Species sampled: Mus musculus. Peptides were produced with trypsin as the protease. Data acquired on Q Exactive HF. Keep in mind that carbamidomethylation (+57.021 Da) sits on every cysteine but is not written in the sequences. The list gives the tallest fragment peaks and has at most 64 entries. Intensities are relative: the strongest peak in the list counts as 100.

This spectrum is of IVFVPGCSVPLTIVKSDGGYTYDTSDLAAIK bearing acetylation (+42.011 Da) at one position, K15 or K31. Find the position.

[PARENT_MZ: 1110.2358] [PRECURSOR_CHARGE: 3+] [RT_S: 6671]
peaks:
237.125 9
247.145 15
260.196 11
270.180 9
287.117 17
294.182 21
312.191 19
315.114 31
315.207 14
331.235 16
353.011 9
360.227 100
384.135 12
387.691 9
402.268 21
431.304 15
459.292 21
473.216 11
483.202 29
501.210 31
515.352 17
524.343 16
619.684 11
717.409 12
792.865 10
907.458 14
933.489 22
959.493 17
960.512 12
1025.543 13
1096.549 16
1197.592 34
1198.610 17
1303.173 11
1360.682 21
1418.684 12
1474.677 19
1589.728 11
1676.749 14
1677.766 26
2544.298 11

What is seen for y4 at 402.268, y9 at 933.489 and y11 at 1197.592 fits K15 and does not fit K31. The site is K15, and the peptide is written IVFVPGCSVPLTIVK(+42.01)SDGGYTYDTSDLAAIK.

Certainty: 99%
Assignments: 360.227 is b3, 1197.592 is y11, 501.210 is internal PGCSV, 1677.766 is y16 isotope, 933.489 is y9, 459.292 is b4, 402.268 is y4, 294.182 is internal PLT-18, 1474.677 is y14, 312.191 is internal PLT, 1198.610 is b22^2, 515.352 is y5, 959.493 is b9, 524.343 is internal PLTIV, 1096.549 is y10, 331.235 is y3, 247.145 is internal VF, 1676.749 is y16, 717.409 is y7, 1589.728 is y15, 260.196 is y2, 270.180 is internal VK(+42.01)